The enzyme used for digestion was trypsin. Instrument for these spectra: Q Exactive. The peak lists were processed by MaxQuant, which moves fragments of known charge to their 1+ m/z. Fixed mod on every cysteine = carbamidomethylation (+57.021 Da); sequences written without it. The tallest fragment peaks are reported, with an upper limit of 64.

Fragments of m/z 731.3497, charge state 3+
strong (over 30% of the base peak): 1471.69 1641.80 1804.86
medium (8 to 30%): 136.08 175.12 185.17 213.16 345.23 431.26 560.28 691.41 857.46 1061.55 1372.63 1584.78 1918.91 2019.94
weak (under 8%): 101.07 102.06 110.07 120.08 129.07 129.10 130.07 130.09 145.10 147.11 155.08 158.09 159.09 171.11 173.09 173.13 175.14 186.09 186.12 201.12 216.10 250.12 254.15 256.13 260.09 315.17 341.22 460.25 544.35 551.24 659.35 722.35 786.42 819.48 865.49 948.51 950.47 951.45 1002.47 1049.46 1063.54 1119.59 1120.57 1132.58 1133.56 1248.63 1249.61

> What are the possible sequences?
ATTNYGIVSNNYYRDDAVR
How sure: 99%

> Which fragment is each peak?
  136.08 Y immonium
  145.10 a2
  155.08 b2-H2O
  158.09 y1-NH3
  171.11 int(GI)
  173.09 b2
  175.12 y1
  185.17 int(IV-CO)
  213.16 int(IV)
  216.10 int(TN)
  256.13 b3-H2O
  345.23 y3
  460.25 y4
  551.24 b5
  951.45 y16-NH3 2+
  1372.63 y11
  1471.69 y12
  1584.78 y13
  1641.80 y14
  1804.86 y15
  1918.91 y16
  2019.94 y17

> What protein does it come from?
EF-hand domain-containing family member C2 (Tb05.26K5.190, Q57ZX1), residues 242 to 260.

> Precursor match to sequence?
The calculated m/z equals 731.3504; accordingly, the error equals -1.0 ppm.

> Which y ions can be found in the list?
y1, y3, y4, y11, y12, y13, y14, y15, y16 and y17.